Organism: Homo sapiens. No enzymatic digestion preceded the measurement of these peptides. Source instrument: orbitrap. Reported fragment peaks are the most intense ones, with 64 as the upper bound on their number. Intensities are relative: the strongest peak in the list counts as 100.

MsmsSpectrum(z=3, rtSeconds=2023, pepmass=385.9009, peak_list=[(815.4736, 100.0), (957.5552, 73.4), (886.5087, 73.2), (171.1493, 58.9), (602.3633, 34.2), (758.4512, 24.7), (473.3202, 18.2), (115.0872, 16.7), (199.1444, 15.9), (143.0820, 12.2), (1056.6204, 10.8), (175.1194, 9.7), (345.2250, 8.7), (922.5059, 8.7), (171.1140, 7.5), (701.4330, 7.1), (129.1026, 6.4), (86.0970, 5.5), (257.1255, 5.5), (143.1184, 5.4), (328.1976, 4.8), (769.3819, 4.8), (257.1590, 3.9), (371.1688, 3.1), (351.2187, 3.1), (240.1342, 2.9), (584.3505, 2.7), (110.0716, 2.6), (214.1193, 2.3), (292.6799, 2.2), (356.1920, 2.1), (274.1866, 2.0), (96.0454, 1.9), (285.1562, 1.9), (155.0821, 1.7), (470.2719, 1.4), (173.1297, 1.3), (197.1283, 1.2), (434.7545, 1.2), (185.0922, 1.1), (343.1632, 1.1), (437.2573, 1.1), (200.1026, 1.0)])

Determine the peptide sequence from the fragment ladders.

Given a precursor m/z of 385.9009 and a charge of 3+, the neutral mass equals 1154.681 Da.

y series, read from the C-terminus, beginning at water plus a proton (19.018):
y1 175.1194: +156.1016 = R
y2 274.1866: +99.0672 = V
y3 345.2250: +71.0384 = A
y4 473.3202: +128.0952 = K
y5 602.3633: +129.0431 = E
y6 701.4330: +99.0697 = V
y7 758.4512: +57.0182 = G
y8 815.4736: +57.0224 = G
y9 886.5087: +71.0351 = A
y10 957.5552: +71.0465 = A
y11 1056.6204: +99.0652 = V
The gap from the last y ion to the whole peptide (MH+) is 99.07, which corresponds to V

Spectrum assigned to VVAAGGVEKAVR (calc. 1154.677 Da).

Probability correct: 0.99
Annotated peaks: int. AA-CO = 115.0872, int. AA = 143.0820, int. VA-CO = 143.1184, int. VA = 171.1140, a2 = 171.1493, y1 = 175.1194, b2 = 199.1444, int. AAG = 200.1026, int. GGV = 214.1193, int. AAGG = 257.1255, y2-NH3 = 257.1590, y2 = 274.1866, int. AGGV = 285.1562, y5-H2O++ = 292.6799, y3-NH3 = 328.1976, int. GGVE = 343.1632, y3 = 345.2250, y6++ = 351.2187, y9-H2O++ = 434.7545, b6-H2O = 437.2573, y10-H2O++ = 470.2719, y4 = 473.3202, y5-H2O = 584.3505, y5 = 602.3633, y6 = 701.4330, y7 = 758.4512, y8 = 815.4736, y9 = 886.5087, y10 = 957.5552, y11 = 1056.6204